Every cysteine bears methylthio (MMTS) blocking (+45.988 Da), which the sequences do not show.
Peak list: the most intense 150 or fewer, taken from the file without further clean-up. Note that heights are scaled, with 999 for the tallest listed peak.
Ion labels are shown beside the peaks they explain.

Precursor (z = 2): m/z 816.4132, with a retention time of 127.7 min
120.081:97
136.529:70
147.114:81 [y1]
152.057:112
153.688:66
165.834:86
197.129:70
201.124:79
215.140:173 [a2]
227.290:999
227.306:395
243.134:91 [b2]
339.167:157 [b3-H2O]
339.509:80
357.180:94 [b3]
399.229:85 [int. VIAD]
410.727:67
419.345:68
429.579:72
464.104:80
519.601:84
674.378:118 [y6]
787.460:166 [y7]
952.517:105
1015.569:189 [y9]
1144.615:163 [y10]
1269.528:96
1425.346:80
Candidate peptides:
  ELNMEEVIADIVEK | near certain, 99%
Mods: none; Elemental formula: C70H118N16O26S; Theoretical neutral mass: 1630.8124 Da; Error: -0.3 ppm; Share of listed intensity explained: 33%; Cleavages seen: 7 of 13; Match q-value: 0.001; Measured neutral mass: 1630.812 Da; Order taken from the database: E1-L2, E6-V7, A9-E13

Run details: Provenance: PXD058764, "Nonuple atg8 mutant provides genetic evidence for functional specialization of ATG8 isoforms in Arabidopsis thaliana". Taxon: Arabidopsis thaliana. Recorded for this sample: strain: Col-0; material: seedlings, 7-day-old; extract: streptavidin pull-down of biotinylated proteins, on-bead trypsin digest. Protease: trypsin. Mass spectrometer Orbitrap Exploris 480, fragmentation HCD.